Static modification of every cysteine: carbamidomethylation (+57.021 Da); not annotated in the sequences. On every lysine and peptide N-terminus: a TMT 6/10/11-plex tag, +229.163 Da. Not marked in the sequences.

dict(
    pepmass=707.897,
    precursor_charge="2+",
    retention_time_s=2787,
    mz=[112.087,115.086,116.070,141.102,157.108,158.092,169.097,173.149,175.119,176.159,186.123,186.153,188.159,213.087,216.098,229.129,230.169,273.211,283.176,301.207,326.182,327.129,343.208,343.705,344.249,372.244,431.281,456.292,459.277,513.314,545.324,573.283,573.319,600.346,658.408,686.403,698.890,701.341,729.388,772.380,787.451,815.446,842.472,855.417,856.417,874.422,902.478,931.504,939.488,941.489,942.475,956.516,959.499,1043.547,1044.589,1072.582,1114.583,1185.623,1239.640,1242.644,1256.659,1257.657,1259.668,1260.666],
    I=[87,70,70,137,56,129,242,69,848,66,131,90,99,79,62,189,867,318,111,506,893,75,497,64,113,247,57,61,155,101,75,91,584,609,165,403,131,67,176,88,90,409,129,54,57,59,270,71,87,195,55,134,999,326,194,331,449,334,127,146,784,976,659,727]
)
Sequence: AASNLESGIPAR [99%]
Explained intensity: 69%; Bond coverage: 10 of 11; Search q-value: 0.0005; Measured neutral mass: 1413.779 Da; Peptide ends: one end was not made by the enzyme
Ions assigned:
175.119 y1
343.208 y3
456.292 y4
513.314 y5
600.346 y6
729.388 y7
842.472 y8
956.516 y9
1043.547 y10
1114.583 y11
301.207 b1
372.244 b2
459.277 b3
573.319 b4
686.403 b5
815.446 b6
902.478 b7
959.499 b8
1072.582 b9
157.108 y1-H2O
158.092 y1-NH3
229.129 y2-NH3
326.182 y3-NH3
939.488 y9-NH3
941.489 b8-H2O
942.475 b8-NH3
273.211 a1
344.249 a2
431.281 a3
545.324 a4
658.408 a5
787.451 a6
931.504 a8
1044.589 a9
698.890 p-H2O^2
141.102 int PA-CO
169.097 int PA
112.087 R-NH3 immonium
230.169 cleaved tag

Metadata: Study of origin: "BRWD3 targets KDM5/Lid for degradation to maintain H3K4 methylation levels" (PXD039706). Organism of origin: Drosophila melanogaster. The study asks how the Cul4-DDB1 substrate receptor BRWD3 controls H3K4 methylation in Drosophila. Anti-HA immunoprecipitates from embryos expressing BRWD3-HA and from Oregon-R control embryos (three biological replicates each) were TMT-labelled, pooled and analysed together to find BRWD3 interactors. Conditions of this sample: material: embryos; time: 18-24 h after egg laying; extract: anti-HA immunoprecipitation; mixed conditions: BRWD3-HA IP and Oregon-R control IP, 3 replicates each. Protease used: trypsin. Instrument: Orbitrap Fusion, HCD.